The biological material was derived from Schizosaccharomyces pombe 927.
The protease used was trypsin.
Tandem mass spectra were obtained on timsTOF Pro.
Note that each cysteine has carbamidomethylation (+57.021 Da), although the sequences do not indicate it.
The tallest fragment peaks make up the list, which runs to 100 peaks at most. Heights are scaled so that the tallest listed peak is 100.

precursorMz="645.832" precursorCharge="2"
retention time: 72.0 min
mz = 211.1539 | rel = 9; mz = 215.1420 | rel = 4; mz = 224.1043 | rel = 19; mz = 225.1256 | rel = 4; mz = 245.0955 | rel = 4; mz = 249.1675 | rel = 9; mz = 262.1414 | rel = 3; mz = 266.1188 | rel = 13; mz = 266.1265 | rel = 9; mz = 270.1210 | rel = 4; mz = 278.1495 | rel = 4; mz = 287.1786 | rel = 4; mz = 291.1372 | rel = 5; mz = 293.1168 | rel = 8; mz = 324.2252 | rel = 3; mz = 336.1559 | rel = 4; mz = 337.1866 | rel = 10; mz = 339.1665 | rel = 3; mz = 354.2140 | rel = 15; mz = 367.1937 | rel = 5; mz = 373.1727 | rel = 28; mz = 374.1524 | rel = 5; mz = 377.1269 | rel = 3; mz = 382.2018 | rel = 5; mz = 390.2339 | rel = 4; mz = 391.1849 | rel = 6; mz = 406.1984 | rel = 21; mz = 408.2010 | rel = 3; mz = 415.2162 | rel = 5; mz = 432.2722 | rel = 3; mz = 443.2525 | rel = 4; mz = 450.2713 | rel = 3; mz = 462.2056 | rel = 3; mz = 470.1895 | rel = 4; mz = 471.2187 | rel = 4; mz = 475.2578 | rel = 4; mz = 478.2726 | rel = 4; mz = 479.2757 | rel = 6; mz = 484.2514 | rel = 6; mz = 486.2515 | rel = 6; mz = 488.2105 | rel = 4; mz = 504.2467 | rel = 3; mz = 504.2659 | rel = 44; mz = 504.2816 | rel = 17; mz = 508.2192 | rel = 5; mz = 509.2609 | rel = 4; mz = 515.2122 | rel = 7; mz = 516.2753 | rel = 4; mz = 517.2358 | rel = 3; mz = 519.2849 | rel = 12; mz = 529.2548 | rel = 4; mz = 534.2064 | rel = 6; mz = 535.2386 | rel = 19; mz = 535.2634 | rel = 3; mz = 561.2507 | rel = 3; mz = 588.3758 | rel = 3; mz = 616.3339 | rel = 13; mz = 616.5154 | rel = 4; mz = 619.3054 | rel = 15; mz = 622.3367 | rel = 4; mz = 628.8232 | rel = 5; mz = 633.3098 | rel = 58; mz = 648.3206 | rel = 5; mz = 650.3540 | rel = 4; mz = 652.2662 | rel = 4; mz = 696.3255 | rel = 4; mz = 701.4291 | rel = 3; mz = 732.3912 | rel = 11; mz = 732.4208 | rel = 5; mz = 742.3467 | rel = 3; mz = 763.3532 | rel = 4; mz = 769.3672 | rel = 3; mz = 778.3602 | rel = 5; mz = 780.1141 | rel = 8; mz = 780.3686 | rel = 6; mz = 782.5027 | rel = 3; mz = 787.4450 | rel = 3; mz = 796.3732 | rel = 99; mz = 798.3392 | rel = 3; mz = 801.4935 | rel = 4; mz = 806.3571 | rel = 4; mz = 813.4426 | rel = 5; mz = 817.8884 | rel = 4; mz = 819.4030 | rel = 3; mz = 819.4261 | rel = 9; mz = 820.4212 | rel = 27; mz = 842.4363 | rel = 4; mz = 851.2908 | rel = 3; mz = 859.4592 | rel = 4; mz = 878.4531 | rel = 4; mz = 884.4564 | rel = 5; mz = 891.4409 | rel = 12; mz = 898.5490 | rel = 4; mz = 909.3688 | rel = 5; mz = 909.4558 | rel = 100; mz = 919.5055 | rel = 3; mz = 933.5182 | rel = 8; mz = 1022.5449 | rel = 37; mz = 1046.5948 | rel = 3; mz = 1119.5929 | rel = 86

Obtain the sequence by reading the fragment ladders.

The uncharged mass of the precursor at m/z 645.832 (2+) is 1289.649 Da.

y series from the C-terminal end, starting value H2O + H+ (19.018):
y2 262.1414: +243.1236 = a gap, perhaps D + K, or R + S
y3 391.1849: +129.0435 = E
y4 504.2659: +113.0810 = L/I
y5 633.3098: +129.0439 = E
y6 796.3732: +163.0634 = Y
y7 909.4558: +113.0826 = L/I
y8 1022.5449: +113.0891 = L/I
y9 1119.5929: +97.0480 = P
The whole peptide (MH+) lies 171.06 above the last y ion, matching a gap, perhaps G + N

These singly charged ions give only part of the sequence: {171.06}PLLYELE{243.1236}. L is written for L/I.

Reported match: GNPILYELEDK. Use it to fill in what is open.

The gap of 171.06 is GN, calculated 171.064.
The gap of 243.1236 is DK, calculated 243.122.
Peptide mass: 1289.650 Da (calculated).

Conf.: almost certain
Labelled peaks: 909.4558: y7, 796.3732: y6, 1119.5929: y9, 633.3098: y5, 504.2659: y4, 1022.5449: y8, 373.1727: y3-H2O, 406.1984: int. LYE, 535.2386: int. YELE, 616.3339: int. PILYE, 519.2849: int. ILYE, 891.4409: y7-H2O, 391.1849: y3, 486.2515: y4-H2O, 374.1524: y3-NH3, 778.3602: y6-H2O, 478.2726: b5-NH3, 262.1414: y2
Probably co-isolated: ENLISLDSEIR, charge 2, m/z 644.84; its peaks: 504.2816: y4, 619.3054: y5, 732.3912: y6, 819.4261: y7